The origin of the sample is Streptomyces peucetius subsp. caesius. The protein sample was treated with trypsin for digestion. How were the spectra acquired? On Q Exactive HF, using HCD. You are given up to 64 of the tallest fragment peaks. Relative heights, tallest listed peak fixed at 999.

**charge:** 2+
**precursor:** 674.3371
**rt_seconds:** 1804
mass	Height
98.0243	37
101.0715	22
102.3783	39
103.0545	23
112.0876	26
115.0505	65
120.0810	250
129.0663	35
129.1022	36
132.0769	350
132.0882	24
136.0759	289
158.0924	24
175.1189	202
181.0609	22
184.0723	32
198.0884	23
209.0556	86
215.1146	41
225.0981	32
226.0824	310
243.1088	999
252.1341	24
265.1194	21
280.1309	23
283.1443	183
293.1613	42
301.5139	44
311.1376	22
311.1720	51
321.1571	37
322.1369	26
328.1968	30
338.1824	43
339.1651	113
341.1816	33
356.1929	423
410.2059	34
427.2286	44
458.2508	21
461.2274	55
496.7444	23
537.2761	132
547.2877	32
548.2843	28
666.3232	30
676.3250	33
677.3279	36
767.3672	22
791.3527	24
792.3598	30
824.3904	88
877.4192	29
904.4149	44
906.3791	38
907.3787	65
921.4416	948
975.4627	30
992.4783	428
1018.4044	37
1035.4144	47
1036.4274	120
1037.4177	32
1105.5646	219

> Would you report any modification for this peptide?
No reportable modification.

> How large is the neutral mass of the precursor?
Subtract 1.00728 from the m/z and multiply the result by 2: 1346.660 Da.

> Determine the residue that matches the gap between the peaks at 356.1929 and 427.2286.
gap=71.0357; residue=alanine (A); residue mass=71.0371

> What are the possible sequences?
- NQIAPGTEGGFTR: 0.99

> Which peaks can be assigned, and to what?
175.1189 [y1], 537.2761 [y5], 666.3232 [y6], 767.3672 [y7], 824.3904 [y8], 921.4416 [y9], 461.2274 [y9(2+)], 992.4783 [y10], 496.7444 [y10(2+)], 1105.5646 [y11], 243.1088 [b2], 356.1929 [b3], 427.2286 [b4], 158.0924 [y1-17], 904.4149 [y9-17], 975.4627 [y10-17], 225.0981 [b2-18], 226.0824 [b2-17], 338.1824 [b3-18], 339.1651 [b3-17], 410.2059 [b4-17], 215.1146 [a2], 328.1968 [a3], 115.0505 [int(GG)], 101.0715 [imm. Q], 112.0876 [imm. R-17], 120.0810 [imm. F]
Likely co-fragmented peptide: FYEDDESIGDR (2+, m/z 673.28): 311.1376 [b2], 547.2877 [y5], 676.3250 [y6], 791.3527 [y7], 906.3791 [y8]